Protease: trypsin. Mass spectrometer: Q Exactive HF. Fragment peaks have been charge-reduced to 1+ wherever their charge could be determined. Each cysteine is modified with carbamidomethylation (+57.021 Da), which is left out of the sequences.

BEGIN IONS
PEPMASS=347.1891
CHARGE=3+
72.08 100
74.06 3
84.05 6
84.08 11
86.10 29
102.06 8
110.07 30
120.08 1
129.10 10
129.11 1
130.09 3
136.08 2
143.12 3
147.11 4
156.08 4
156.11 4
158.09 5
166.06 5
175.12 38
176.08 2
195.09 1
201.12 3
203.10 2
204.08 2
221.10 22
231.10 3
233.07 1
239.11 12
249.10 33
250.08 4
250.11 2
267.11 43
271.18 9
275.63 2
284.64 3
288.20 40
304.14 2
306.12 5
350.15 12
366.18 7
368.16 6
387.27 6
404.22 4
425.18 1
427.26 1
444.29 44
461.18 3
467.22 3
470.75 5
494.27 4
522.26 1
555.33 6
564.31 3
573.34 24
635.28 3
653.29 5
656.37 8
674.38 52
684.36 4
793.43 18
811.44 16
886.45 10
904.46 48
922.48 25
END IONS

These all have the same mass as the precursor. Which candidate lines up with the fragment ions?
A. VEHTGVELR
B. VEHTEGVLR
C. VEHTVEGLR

Best fit: B

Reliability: 0.99
Assignments:
ion	m/z
y_1	175.12
y_2	288.20
y_3	387.27
y_4	444.29
y_5	573.34
y_6	674.38
y_7	811.44
y_8²⁺	470.75
b_3	366.18
b_4	467.22
b_6	653.29
y_1-NH3	158.09
y_2-NH3	271.18
y_4-NH3	427.26
y_5-H2O	555.33
y_6-H2O	656.37
y_7-H2O	793.43
y_8-H2O	922.48
b_6-H2O	635.28
a_2	201.12
TE-CO internal	203.10
HT-H2O internal	221.10
TE internal	231.10
HT internal	239.11
EH-H2O internal	249.10
EH internal	267.11
EHT-H2O internal	350.15
EHT internal	368.16
HTEG internal	425.18
imm. V	72.08
imm. T	74.06
imm. E-H2O	84.05
imm. L/I	86.10
imm. E	102.06
imm. H	110.07
imm. R	129.11